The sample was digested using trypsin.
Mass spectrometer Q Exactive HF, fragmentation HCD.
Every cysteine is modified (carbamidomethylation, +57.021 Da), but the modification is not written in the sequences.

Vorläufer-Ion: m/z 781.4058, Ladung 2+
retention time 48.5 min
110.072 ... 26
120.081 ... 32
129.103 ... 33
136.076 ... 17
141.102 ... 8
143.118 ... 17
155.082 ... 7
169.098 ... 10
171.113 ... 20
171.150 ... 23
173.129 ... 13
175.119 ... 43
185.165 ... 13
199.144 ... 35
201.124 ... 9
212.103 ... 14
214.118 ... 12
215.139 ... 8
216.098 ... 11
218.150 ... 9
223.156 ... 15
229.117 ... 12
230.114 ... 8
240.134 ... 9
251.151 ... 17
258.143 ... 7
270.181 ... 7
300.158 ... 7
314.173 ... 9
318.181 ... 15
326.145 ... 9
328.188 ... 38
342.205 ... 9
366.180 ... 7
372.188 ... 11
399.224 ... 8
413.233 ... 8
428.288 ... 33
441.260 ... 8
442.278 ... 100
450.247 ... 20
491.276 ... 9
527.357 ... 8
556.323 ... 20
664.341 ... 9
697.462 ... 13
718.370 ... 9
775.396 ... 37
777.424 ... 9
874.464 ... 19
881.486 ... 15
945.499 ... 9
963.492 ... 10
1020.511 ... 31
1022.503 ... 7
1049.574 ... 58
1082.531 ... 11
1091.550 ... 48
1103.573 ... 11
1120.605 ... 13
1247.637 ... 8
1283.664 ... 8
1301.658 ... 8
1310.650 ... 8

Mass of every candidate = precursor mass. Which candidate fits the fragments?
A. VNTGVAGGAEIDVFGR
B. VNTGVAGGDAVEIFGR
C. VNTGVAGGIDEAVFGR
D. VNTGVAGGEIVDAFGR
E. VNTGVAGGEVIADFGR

Final answer: D, VNTGVAGGEIVDAFGR. b and y ions matched to peaks: 7 for A, 7 for B, 7 for C, 10 for D and 8 for E.

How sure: firm
Peaks accounted for:
- 175.12: y1
- 450.25: y4
- 664.34: y6
- 777.42: y7
- 963.49: y9
- 1020.51: y10
- 1091.55: y11
- 1247.64: y13
- 214.12: b2
- 372.19: b4
- 240.13: int TGV-H2O
- 258.14: int TGV
- 300.16: int GEI
- 328.19: int IVD
- 342.21: int EIV
- 399.22: int GEIV
- 120.08: imm. F